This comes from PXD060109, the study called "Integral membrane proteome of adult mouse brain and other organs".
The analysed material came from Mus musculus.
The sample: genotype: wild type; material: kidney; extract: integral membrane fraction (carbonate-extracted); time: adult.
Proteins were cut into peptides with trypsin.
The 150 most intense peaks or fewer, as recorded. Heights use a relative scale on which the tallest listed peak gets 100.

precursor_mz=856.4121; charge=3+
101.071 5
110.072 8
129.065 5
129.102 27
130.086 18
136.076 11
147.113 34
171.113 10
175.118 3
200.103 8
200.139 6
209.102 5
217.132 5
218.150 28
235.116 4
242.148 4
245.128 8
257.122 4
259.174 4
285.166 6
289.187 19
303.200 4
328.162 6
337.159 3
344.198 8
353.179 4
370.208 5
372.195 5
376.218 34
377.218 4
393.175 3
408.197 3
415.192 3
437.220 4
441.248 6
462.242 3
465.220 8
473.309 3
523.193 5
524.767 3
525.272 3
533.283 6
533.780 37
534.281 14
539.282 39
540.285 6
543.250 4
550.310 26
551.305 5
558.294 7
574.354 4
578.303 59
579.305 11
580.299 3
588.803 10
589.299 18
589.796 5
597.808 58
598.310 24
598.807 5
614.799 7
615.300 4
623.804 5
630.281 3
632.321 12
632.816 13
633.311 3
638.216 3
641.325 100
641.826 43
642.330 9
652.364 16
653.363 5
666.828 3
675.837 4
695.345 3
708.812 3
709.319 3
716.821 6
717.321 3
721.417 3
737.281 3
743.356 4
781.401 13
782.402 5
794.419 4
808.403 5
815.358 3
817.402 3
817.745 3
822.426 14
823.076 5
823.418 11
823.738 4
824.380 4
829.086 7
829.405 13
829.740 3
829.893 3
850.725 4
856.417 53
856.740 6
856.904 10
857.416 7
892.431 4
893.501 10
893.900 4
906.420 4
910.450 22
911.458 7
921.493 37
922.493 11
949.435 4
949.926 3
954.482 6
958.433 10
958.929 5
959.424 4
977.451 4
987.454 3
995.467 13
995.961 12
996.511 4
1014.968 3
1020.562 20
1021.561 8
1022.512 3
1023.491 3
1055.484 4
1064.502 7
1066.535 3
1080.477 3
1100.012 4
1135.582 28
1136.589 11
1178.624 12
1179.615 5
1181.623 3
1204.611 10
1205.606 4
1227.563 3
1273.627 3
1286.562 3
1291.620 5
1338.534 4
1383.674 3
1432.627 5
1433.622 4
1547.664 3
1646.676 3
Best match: LGAQAHPFVVDC(+47.98)SQREEIYSAAK
Chance of being right: 90%
Modified residues: trioxidation on C12
Chemical formula: C110H171N31O38S
Monoisotopic mass: 2566.2122 Da
Error: +0.9 ppm
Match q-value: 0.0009
Observed mass: 2566.214 Da
Order not shown by the fragments: P7-F8
Peak assignments: y11++ = 641.325; b6 = 578.303; y10++ = 597.808; y11++ isotope = 641.826; y5 = 539.282; y9++ = 533.780; b9 = 921.493; y4 = 376.218; y1 = 147.113; b11 = 1135.582; y2 = 218.150; y1-H2O = 129.102; a6 = 550.310; y10++ isotope = 598.310; y8 = 910.450; b10 = 1020.562; y3 = 289.187; y10-NH3++ = 589.299; y1-NH3 = 130.086; y6 = 652.364; b8 = 822.426; y9++ isotope = 534.281; y17++ = 995.467; y7 = 781.401; y11-NH3++ = 632.816; y11-H2O++ = 632.321; y17++ isotope = 995.961; imm(Y) = 136.076; b6 isotope = 579.305; b11 isotope = 1136.589; b9 isotope = 922.493; a9 = 893.501; b2 = 171.113; y10-H2O++ = 588.803; b17++ = 958.433; y11++ 2nd isotope = 642.330; AQ internal = 200.103; PF internal = 245.128; b10 isotope = 1021.561; imm(H) = 110.072; PFV internal = 344.198; PFVVD internal = 558.294; y8 isotope = 911.458; y5 isotope = 540.285; y12++ = 716.821; GAQA internal = 328.162; b5 = 441.248; y2-H2O = 200.139; QR internal = 285.166; C(+47.98)SQR internal = 523.193; b4 = 370.208; AH internal = 209.102; PF-CO internal = 217.132; y12 = 1432.627; y10-NH3++ isotope = 589.796; GA internal = 129.065; y10++ 2nd isotope = 598.807; b17++ isotope = 958.929; imm(Q) = 101.071; y6 isotope = 653.363; y7 isotope = 782.402; HP internal = 235.116; QREE internal = 543.250; b3 = 242.148; y18-NH3++ = 1055.484; GAQ internal = 257.122; b4-NH3 = 353.179; y12 isotope = 1433.622; y4 isotope = 377.218; b17-H2O++ = 949.435; b17++ 2nd isotope = 959.424; y13 = 1547.664; b18++ = 1014.968; y22++ = 1227.563; YSAA internal = 393.175; REE internal = 415.192; y14-NH3++ = 815.358; AQAH internal = 408.197; y12++ isotope = 717.321